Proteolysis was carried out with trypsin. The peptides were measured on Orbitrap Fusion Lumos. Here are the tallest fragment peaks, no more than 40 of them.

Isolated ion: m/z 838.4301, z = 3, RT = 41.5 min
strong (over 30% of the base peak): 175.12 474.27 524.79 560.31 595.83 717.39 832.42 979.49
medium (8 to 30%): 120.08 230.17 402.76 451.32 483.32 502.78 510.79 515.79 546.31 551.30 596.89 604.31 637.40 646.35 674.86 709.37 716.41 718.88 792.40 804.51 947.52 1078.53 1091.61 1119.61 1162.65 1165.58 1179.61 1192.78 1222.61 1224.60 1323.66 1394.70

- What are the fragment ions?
  474.27 (b7 2+), 717.39 (y6), 560.31 (b9 2+), 175.12 (y1), 979.49 (y8), 524.79 (b8 2+), 595.83 (b10 2+), 832.42 (y7), 1222.61 (y11), 947.52 (b7), 604.31 (y5), 1323.66 (y12), 709.37 (b13-H2O 2+), 674.86 (b12 2+), 1165.58 (y10), 120.08 (immonium F), 515.79 (b8-H2O 2+), 1394.70 (y13), 646.35 (b11 2+), 1091.61 (a9), 716.41 (b5-NH3), 551.30 (b9-H2O 2+), 1119.61 (b9)

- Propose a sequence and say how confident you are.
  (tmtpro)-RGTGGVDTAATGSVFDISNLDR
Confidence: very likely

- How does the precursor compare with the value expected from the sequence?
  Calc. m/z 838.4354, error -6.3 ppm.

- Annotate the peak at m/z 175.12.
  The signal at m/z 175.12 is annotated y1: the last residue (R), charge 1+.